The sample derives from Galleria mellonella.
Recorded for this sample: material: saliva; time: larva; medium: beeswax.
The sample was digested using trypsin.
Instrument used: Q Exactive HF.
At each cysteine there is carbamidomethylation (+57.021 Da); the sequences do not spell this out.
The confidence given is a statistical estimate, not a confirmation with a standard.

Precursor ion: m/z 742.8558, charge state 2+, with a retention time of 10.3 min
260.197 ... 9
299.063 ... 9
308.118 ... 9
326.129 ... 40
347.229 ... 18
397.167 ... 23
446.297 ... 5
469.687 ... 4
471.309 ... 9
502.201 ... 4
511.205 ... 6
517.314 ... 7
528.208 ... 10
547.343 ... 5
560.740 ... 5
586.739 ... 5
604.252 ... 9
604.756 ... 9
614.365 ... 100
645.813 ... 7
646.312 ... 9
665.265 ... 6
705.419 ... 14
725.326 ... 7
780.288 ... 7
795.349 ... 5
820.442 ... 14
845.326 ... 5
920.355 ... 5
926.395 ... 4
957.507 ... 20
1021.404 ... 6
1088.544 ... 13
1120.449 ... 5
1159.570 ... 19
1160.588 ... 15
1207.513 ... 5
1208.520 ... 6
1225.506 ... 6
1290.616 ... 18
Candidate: GHMAMHDGTTVSLK, probability 0.99
PTMs: none; Formula: C61H101N19O20S2; Calculated monoisotopic mass: 1483.6912 Da; Explained intensity: 65%; Backbone bonds with an ion: 10 of 13; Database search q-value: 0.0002; Species: Galleria mellonella; Stretches of unproven order: G1-H2, G8-T9, L13-K14
Annotation:
m/z 260.197: y2 +LK
m/z 347.229: y3 +S
m/z 446.297: y4 +V
m/z 547.343: y5 +T
m/z 705.419: y7 +GT
m/z 820.442: y8 +D
m/z 957.507: y9 +H
m/z 1088.544: y10 +M
m/z 1159.570: y11 +A
m/z 1290.616: y12 +M
m/z 645.813: y12^2
m/z 326.129: b3 +GHM
m/z 397.167: b4 +A
m/z 528.208: b5 +M
m/z 665.265: b6 +H
m/z 780.288: b7 +D
m/z 469.687: b9^2 +GT
m/z 1225.506: b12 +TVS
m/z 308.118: b3-18
m/z 920.355: b9-18
m/z 1021.404: b10-18
m/z 511.205: b10-18^2
m/z 1120.449: b11-18
m/z 560.740: b11-18^2
m/z 1207.513: b12-18
m/z 604.252: b12-18^2
m/z 604.756: b12-18^2 iso1
m/z 646.312: y12^2 iso1
m/z 1208.520: b12-18 iso1